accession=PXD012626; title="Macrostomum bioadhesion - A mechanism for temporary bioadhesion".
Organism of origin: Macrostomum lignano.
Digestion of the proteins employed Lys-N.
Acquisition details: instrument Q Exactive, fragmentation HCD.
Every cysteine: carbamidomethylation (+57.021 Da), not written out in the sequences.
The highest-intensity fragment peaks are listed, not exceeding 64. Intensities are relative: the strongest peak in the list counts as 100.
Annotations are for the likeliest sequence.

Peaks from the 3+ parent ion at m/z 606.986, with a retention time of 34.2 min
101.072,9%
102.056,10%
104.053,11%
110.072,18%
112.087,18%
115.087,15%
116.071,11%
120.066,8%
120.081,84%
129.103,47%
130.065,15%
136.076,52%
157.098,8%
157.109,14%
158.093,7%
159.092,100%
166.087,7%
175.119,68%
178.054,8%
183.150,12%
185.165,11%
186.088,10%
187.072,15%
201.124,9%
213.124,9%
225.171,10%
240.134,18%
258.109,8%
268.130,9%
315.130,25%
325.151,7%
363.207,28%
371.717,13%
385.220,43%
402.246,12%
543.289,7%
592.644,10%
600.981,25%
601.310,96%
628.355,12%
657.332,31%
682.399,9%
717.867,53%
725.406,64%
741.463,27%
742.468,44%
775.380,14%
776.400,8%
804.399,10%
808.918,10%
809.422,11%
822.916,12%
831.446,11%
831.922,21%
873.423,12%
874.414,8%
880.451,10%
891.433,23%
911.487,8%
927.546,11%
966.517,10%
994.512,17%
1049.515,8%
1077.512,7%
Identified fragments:
175.12  y1 +R
402.25  y4 +GVA
371.72  y7 2+ +PSR
717.87  y13 2+
775.38  y14 2+ +D
831.92  y15 2+ +L
385.22  b3 +RLD
543.29  b5 +TG
657.33  b6 +N
804.40  b7 +F
891.43  b8 +S
1077.51  b9 +W
822.92  b15 2+
157.11  y1-H2O
158.09  y1-NH3
628.36  y6-NH3
725.41  y7-NH3
363.21  y7-NH3 2+
911.49  y8-NH3
873.42  b8-H2O
874.41  b8-NH3
1049.52  a9
600.98  prec-H2O 3+
601.31  prec-NH3 3+
129.10  int. GV-CO
157.10  int. GV
112.09  immonium R-NH3
120.08  immonium F
159.09  immonium W
Proposed peptides:
- RLDTGNFSWPSRGVAR	0.99
Share of listed intensity explained: 64% | Backbone bonds with an ion: 10 of 15 | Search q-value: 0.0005 | Peptide ends: one end was not made by the enzyme | Stretches of unproven order: T4-G5, P10-R12, G13-A15